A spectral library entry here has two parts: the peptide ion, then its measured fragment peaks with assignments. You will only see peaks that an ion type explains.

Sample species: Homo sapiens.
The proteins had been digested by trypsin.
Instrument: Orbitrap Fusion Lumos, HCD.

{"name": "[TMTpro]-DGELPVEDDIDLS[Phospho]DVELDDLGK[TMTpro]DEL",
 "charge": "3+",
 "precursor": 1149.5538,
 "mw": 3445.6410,
 "peakList": {"719.390": [1.00, "b4"], "606.306": [0.72, "b3"], "865.495": [0.23, "y5"], "1274.607": [0.21, "b9"], "915.510": [0.20, "b6"], "556.225": [0.18, "int(PVEDD)"], "691.395": [0.17, "a4"], "420.242": [0.16, "b1"], "578.311": [0.13, "a3"], "305.215": [0.11, "cleaved tag"], "197.128": [0.11, "int(PV)"], "169.133": [0.10, "int(PV-CO)"], "229.118": [0.10, "int(VE)"], "441.198": [0.09, "int(PVED)"], "201.123": [0.09, "int(VE-CO)"], "978.579": [0.08, "y6"], "1044.553": [0.08, "b7"], "326.171": [0.08, "int(PVE)"], "605.358": [0.08, "int(GK[TMTpro]D)"], "1208.633": [0.08, "y8"], "816.443": [0.08, "b5"], "344.145": [0.06, "int(VED)"], "1159.580": [0.06, "b8"], "1093.607": [0.06, "y7"], "808.474": [0.06, "y4"], "1502.718": [0.05, "b11"], "360.104": [0.05, "int(EDD)"], "887.515": [0.05, "a6"], "477.263": [0.05, "b2"], "342.093": [0.04, "int(EDD-H2O)"], "734.401": [0.04, "int(GK[TMTpro]DE)"], "669.309": [0.04, "int(PVEDDI)"], "718.443": [0.04, "int(DLGK[TMTpro])"], "490.331": [0.04, "int(GK[TMTpro])"], "1387.691": [0.04, "b10"], "1321.718": [0.04, "y9"], "701.379": [0.04, "b4-H2O"], "1190.622": [0.03, "y8-H2O"]}}
Probability: 99%

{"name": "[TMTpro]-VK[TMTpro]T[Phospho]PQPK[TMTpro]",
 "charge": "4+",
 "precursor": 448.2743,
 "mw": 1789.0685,
 "peakList": {"548.372": [1.00, "y2"], "305.214": [1.00, "cleaved tag"], "460.314": [0.90, "b3-H3PO4(2+)"], "418.796": [0.71, "b2(2+)"], "404.282": [0.62, "b1"], "451.320": [0.62, "y1"], "376.288": [0.28, "a1"], "274.690": [0.23, "y2(2+)"], "659.404": [0.11, "y3-NH3"]}}
Probability: 98%

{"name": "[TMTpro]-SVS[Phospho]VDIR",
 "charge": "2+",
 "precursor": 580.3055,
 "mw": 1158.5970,
 "peakList": {"288.203": [1.00, "y2"], "774.431": [0.35, "b5-H3PO4"], "175.119": [0.22, "y1"], "531.317": [0.17, "prec-H3PO4(2+)"], "305.215": [0.16, "cleaved tag"], "392.246": [0.07, "b1"], "271.177": [0.06, "y2-NH3"], "560.336": [0.04, "b3-H3PO4"], "158.092": [0.03, "y1-NH3"], "659.405": [0.03, "b4-H3PO4"], "491.315": [0.02, "b2"], "112.087": [0.02, "imm R-NH3"], "403.230": [0.02, "y3"]}}
Probability: 99%